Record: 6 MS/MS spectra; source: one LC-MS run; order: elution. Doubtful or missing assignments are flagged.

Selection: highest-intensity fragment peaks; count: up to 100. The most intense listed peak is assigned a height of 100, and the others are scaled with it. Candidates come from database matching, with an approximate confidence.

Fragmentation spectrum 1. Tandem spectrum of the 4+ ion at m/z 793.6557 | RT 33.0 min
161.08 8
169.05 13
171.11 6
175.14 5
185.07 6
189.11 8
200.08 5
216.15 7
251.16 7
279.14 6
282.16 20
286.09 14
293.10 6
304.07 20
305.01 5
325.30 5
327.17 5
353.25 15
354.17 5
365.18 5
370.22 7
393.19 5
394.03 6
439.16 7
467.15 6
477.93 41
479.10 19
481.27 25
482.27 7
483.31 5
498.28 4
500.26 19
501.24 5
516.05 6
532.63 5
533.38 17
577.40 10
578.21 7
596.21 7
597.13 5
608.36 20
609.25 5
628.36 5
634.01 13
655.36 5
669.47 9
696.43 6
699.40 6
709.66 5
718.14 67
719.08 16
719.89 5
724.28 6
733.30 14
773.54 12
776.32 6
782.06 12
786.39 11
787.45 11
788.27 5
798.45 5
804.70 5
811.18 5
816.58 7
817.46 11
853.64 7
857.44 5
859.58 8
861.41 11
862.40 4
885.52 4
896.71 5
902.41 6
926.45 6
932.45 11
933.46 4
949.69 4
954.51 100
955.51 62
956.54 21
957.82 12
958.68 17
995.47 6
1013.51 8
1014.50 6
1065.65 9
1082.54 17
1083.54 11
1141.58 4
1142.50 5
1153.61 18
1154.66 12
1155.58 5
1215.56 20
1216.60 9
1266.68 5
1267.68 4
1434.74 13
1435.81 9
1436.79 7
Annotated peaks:
175.14 y1 +R
500.26 y4 +PVE
628.36 y5 +K
699.40 y6 +A
786.39 y7 +S
857.44 y8 +A
954.51 y9 +P
477.93 y9(2+)
1082.54 y10 +Q
1153.61 y11 +A
1266.68 y12 +L
634.01 y12(2+)
669.47 y13(2+) +A
1434.74 y14 +P
718.14 y14(2+)
782.06 y15(2+) +Q
817.46 y16(2+) +A
957.82 y19(2+) +PAL
1065.65 y21(2+) +SK
787.45 y23(3+) +ET
189.11 b2 +TS
467.15 b4 +DY
596.21 b5 +E
724.28 b6 +Q
811.18 b7 +S
171.11 b2-H2O
161.08 a2
439.16 a4
286.09 b3-H2O or y2-H2O
304.07 b3 or y2
501.24 y4 iso1
955.51 y9 iso1
1083.54 y10 iso1
1154.66 y11 iso1
1267.68 y12 iso1
1435.81 y14 iso1
Call: TSDYEQSETSKPALAQPALAQPASAKPVER isolated at M+1
Confidence: 0.90
Not ruled out: none
Elemental formula: C136H220N38O49 | Explained intensity: 52% | Order not fixed by the main ion series: T1-S2, D3-Y4, E8-T9, S10-K11, P12-L14, P27-E29

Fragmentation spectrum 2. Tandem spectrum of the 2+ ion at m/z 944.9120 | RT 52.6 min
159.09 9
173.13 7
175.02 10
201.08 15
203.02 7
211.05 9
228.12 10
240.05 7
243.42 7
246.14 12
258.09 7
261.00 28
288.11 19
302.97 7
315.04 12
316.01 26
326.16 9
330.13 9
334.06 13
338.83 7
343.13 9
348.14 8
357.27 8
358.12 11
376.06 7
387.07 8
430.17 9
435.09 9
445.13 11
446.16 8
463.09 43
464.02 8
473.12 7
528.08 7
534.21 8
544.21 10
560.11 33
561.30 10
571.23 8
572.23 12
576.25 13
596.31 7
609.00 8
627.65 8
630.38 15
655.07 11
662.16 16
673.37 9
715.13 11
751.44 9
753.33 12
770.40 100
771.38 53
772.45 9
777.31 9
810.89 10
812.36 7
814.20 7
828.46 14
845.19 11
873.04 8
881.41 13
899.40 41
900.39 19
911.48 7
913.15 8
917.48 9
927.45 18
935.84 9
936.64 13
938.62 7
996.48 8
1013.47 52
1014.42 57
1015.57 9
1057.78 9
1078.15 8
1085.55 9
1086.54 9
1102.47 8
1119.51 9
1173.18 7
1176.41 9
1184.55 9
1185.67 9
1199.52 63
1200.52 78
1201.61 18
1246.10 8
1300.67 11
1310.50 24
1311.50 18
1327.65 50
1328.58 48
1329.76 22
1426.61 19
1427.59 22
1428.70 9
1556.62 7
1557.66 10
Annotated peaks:
376.06 y4
473.12 y5 +D(-h2o)
560.11 y6 +S
673.37 y7 +I
770.40 y8 +P
899.40 y9 +E
1013.47 y10 +N
1199.52 y11 +W
1327.65 y12 +Q
1426.61 y13 +V
203.02 b2 +DS
334.06 b3 +M
463.09 b4 +E
1119.51 b9
358.12 y4-H2O
753.33 y8-NH3
881.41 y9-H2O
316.01 b3-H2O
445.13 b4-H2O
544.21 b5-H2O
1102.47 b9-NH3
435.09 a4
534.21 a5
175.02 a2 or y1
935.84 precursor-H2O(2+)
159.09 immonium W
464.02 b4 iso1
561.30 y6 iso1
771.38 y8 iso1
900.39 y9 iso1
1328.58 y12 iso1
Call: DSMEVQWNEPISD(-h2o)GGSR
Confidence: 0.65
Not ruled out: DSMEVQWNEPISDGGS(-h2o)R (confidence 0.15); DSMEVQWNEPIS(-h2o)DGGSR (confidence 0.05)

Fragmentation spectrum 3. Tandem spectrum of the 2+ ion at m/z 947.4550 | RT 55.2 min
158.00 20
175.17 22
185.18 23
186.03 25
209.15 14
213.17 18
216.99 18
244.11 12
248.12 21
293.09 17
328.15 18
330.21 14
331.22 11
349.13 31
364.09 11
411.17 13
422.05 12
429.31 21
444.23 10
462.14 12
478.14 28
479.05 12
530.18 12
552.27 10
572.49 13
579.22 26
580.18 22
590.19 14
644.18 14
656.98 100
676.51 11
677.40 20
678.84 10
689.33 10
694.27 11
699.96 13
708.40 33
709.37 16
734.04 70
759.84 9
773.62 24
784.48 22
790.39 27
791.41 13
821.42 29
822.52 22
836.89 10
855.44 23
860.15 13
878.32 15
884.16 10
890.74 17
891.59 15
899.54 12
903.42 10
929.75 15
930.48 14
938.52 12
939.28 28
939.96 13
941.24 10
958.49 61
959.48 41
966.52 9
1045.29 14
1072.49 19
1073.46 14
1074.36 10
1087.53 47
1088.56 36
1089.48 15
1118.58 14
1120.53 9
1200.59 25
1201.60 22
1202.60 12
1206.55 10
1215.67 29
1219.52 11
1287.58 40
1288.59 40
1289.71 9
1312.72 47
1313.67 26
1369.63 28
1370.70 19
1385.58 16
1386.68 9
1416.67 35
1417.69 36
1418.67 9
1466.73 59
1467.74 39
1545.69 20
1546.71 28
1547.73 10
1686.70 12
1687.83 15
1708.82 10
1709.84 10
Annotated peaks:
175.17 y1 +R
331.22 y2 +K(fo)
708.40 y5 +ETF
821.42 y6 +L
958.49 y7 +H
1087.53 y8 +E
1200.59 y9 +L
1287.58 y10 +S
1416.67 y11 +E
1708.82 y13 +YE
186.03 b2 +NA
349.13 b3 +Y
478.14 b4 +E
694.27 b6 +ES
590.19 b5-NH3
1546.71 b13-NH3
158.00 a2 or y1-NH3
579.22 y4 or a5
1545.69 y12 or b13-H2O
938.52 precursor-H2O(2+)
479.05 b4 iso1
709.37 y5 iso1
959.48 y7 iso1
1088.56 y8 iso1
1201.60 y9 iso1
1288.59 y10 iso1
1417.69 y11 iso1
1547.73 b13-NH3 iso1
1709.84 y13 iso1
Call: NAYEESLEHLETFK(fo)R
Confidence: 0.55
Not ruled out: NAYEESLEHLET(fo)FKR (confidence 0.35)

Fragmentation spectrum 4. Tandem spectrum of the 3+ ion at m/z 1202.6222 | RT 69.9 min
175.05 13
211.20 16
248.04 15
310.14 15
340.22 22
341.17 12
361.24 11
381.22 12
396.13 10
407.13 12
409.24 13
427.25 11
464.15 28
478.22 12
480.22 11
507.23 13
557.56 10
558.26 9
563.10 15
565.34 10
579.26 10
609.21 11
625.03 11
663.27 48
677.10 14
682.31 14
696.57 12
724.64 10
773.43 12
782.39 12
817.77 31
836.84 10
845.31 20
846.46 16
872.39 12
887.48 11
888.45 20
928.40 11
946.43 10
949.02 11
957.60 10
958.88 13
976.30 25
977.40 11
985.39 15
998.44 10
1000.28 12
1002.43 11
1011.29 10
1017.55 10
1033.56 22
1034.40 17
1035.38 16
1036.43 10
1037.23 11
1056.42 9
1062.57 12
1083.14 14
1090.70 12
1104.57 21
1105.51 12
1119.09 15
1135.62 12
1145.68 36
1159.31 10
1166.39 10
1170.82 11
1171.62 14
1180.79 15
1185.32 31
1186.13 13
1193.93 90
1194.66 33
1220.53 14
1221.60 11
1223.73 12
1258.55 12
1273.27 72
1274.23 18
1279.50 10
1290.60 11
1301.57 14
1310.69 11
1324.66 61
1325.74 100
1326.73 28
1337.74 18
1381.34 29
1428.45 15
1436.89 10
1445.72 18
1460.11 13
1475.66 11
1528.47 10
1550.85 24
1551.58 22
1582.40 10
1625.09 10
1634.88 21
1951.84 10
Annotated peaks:
248.04 y2 +TK
361.24 y3 +I
888.45 y8
1325.74 y12
663.27 y12(2+)
1634.88 y15 +PPD
817.77 y15(2+)
928.40 y17(2+) +YG
1951.84 y18 +P
1083.14 y20(2+) +VN
1273.27 y24(2+)
1337.74 y25(2+) +E
1381.34 y26(2+) +S
1445.72 y27(2+) +E
1550.85 y29(2+) +PL
845.31 b8
773.43 y7-H2O
949.02 b18-H2O(2+)
1180.79 b23-H2O(2+)
478.22 a5
1033.56 y19(2+) or a10
1326.73 y12 iso1
Call: YGVGEPLESEPVLAVNPYGPPDPPKN(deam)PEVTTITK
Confidence: 0.55
Not ruled out: none

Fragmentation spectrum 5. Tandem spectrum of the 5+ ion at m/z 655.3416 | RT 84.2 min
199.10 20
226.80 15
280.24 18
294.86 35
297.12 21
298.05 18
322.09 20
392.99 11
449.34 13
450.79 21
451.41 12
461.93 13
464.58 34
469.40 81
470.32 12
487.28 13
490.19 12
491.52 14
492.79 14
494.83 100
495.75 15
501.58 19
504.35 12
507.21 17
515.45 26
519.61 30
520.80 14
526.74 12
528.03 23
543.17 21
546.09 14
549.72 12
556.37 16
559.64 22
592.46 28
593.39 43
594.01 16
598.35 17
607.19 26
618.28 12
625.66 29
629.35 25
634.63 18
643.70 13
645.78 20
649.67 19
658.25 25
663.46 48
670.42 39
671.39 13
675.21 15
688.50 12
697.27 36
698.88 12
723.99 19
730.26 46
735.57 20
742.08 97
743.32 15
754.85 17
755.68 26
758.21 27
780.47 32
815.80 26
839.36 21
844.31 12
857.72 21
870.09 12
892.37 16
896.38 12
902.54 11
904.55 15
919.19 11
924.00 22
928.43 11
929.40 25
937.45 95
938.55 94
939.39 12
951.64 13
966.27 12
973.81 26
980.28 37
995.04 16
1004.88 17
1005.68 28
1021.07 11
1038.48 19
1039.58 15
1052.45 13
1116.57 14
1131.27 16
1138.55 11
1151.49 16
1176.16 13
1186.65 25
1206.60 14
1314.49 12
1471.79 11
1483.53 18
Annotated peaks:
670.42 y6
937.45 y9 +PAV
469.40 y9(2+)
1038.48 y10 +T
1314.49 y12 +EF
742.08 y14(2+) +PA
902.54 y17(2+) +AHL
663.46 y19(3+) +LA
697.27 y20(3+) +T
730.26 y21(3+) +V
1151.49 y22(2+) +L
451.41 b4
735.57 b11(2+)
980.28 b16(2+)
199.10 a2
671.39 y6 iso1
1039.58 y10 iso1
Call: LLSHC(gsh)LLVTLAAHLPAEFTPAVHASLDK
Confidence: 0.75
Not ruled out: none

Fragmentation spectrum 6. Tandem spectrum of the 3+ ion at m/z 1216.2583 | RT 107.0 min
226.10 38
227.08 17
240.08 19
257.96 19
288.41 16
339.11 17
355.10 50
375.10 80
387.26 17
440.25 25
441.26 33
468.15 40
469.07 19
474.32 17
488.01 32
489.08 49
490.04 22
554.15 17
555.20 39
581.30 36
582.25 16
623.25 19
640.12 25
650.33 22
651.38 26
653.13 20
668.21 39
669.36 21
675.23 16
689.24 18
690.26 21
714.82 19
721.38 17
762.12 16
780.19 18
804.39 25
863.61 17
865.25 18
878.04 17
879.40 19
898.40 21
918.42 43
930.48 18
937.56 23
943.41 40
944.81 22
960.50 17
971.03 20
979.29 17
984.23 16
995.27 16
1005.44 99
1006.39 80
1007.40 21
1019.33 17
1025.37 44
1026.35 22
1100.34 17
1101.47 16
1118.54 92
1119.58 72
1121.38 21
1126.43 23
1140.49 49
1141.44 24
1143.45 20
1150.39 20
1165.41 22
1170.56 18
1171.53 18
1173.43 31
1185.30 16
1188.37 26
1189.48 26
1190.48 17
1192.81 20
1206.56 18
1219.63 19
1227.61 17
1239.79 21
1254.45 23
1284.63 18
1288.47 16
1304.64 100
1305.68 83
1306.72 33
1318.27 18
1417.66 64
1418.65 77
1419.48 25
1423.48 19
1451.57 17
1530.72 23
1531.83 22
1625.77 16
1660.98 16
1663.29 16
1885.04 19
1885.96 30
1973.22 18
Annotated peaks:
489.08 y4
689.24 y6 +SL
804.39 y7 +D
918.42 y8 +N
1005.44 y9 +S
1118.54 y10 +I
1304.64 y12 +SV
1417.66 y13 +I
1530.72 y14 +L
1885.04 y17 +PQE
943.41 y17(2+)
1254.45 y22(2+)
488.01 b4
1025.37 b8
1140.49 b9 +D
930.48 b15(2+)
879.40 b7-NH3
1206.56 b20-H2O(2+)
375.10 y3 or b3
1006.39 y9 iso1
1026.35 b8 iso1
1119.58 y10 iso1
1141.44 b9 iso1
1305.68 y12 iso1
1531.83 y14 iso1
Call: FVQIC(triox)KEEDFM(ox)QLSPQELISVISNDSLNVEK
Confidence: 0.65
Not ruled out: FVQIC(triox)KEEDFMQLSP(ox)QELISVISNDSLNVEK (confidence 0.15)

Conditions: This sample is of Homo sapiens origin. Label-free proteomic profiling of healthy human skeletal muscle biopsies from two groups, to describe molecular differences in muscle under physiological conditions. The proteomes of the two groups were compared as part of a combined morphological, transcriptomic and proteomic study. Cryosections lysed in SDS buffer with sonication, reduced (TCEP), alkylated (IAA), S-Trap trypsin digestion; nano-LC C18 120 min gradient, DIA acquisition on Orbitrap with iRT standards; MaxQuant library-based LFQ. Sample details: material: skeletal muscle biopsy; clinical group: healthy (no neuromuscular disorder); extract: whole tissue protein lysate, tryptic digest. The digesting enzyme was trypsin. Which instrument and fragmentation? Orbitrap Fusion Lumos and HCD. Fragments were measured at unit resolution, so match them within 0.5 m/z.